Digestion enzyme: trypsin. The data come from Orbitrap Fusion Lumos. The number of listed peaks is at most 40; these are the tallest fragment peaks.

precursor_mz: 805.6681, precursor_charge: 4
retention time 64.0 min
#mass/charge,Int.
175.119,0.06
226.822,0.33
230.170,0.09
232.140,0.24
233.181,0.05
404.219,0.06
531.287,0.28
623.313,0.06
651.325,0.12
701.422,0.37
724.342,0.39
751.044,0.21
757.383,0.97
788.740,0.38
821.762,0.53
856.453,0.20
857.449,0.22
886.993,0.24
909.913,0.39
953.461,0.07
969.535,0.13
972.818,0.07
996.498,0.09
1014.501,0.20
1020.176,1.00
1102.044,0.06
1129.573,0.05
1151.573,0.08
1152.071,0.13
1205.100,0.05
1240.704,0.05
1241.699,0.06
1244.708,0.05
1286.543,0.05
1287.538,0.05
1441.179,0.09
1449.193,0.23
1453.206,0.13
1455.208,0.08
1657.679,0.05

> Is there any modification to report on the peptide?
Yes. To be listed: a TMTpro tag on the N-terminus and a TMTpro tag on K15.

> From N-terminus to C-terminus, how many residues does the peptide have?
It has 24 residues.

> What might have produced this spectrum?
[TMTpro]-GSSDRYFQSDNAADK[TMTpro]LVPEGIEGR
Certainty: firm

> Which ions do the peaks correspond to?
y1 = 175.119, y2 = 232.140, b5 2+ = 404.219, y5 = 531.287, b8 2+ = 623.313, b4 = 651.325, y10 2+ = 701.422, b10 2+ = 724.342, b15 3+ = 751.044, y7 = 757.383, b16 3+ = 788.740, b17 3+ = 821.762, y8 = 856.453, y14 2+ = 886.993, b14 2+ = 909.913, y9 = 969.535

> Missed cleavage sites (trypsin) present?
The peptide has 2, after R5 and K15.

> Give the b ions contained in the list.
b4, b5, b8, b10, b14, b15, b16 and b17.